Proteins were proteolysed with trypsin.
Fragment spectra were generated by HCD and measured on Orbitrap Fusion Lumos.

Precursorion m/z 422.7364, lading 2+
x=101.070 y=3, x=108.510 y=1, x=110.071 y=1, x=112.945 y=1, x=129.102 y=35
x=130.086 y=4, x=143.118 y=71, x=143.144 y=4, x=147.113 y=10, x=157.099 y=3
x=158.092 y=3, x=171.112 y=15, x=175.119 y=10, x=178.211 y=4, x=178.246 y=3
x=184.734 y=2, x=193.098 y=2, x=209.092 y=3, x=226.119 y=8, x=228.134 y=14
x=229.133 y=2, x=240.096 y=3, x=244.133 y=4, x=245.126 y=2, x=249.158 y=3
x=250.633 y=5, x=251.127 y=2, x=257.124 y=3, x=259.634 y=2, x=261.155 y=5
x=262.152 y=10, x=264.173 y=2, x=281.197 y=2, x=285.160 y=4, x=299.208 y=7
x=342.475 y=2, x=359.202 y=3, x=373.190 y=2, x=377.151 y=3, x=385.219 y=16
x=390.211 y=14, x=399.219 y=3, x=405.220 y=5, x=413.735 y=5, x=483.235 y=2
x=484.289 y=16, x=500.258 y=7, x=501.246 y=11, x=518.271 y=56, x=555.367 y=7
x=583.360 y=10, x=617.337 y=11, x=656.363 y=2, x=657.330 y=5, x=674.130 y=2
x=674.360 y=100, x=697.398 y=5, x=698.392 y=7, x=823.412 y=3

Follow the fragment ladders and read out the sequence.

The uncharged mass of the precursor at m/z 422.7364 (2+) is 843.458 Da.

y series, C-terminal end first, starting from the mass of water plus a proton (19.018):
y1 175.119: +156.101 = R
y2 262.152: +87.033 = S
y3 390.211: +128.059 = Q
y4 518.271: +128.060 = Q
y5 617.337: +99.066 = V
y6 674.360: +57.023 = G
Remainder from the last y ion to MH+: 170.11 = possibly A + V, or G + L/I (order not shown)

Starting from a proton (1.007), the b series reads from the N-terminus:
b2 171.112: +170.105 = possibly A + V, or G + L/I (order not shown)
b3 228.134: +57.022 = G

Putting the steps together: {170.105}GVQQSR. This is not a full sequence.

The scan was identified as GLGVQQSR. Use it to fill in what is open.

Gap 170.105 -> GL (170.106)
Peptide mass: 843.456 Da (calculated).

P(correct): 99%
Peaks accounted for:
mz,ion
101.070,Imm-Q
129.102,internal GV-CO
143.118,a2
157.099,internal GV
158.092,y1-NH3
171.112,b2
175.119,y1
228.134,b3
245.126,y2-NH3
250.633,y4-H2O^2
251.127,y4-NH3^2
257.124,internal QQ
259.634,y4^2
262.152,y2
373.190,y3-NH3
385.219,y7-H2O^2
390.211,y3
413.735,prec-H2O^2
500.258,y4-H2O
501.246,y4-NH3
518.271,y4
617.337,y5
657.330,y6-NH3
674.360,y6